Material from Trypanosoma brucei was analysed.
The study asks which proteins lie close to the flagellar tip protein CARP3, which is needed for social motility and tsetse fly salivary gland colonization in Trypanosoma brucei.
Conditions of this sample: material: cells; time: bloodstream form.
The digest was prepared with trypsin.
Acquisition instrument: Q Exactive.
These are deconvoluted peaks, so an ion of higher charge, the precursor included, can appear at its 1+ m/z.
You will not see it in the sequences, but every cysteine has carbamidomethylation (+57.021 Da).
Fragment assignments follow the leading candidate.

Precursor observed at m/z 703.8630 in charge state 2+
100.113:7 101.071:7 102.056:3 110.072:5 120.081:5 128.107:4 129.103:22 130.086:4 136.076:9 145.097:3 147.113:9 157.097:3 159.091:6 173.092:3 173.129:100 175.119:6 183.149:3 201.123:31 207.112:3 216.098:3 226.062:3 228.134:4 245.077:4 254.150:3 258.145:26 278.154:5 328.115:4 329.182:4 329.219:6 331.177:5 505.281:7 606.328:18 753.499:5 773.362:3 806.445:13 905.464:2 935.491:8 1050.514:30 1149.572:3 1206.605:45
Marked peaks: 102.056 Imm-E | 129.103 y1-18 | 130.086 y1-17 | 147.113 y1 | 157.097 int(VG) | 173.129 a2 | 201.123 b2 | 216.098 int(TN) | 228.134 int(NL) | 245.077 int(DE) | 258.145 b3 | 278.154 y2 | 329.182 int(TNL) | 505.281 y4 | 606.328 y5 | 806.445 y7 | 935.491 y8 | 1050.514 y9 | 1149.572 y10 | 1206.605 y11
Leading candidate: TVGVDETVTNLMK
How sure: 0.99
Elemental formula: C59H103N15O22S
Calculated mass: 1405.7123 Da
Error: -0.6 ppm
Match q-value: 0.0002
Species: Trypanosoma brucei
Order not shown by the fragments: T1-V2, T7-V8, N10-L11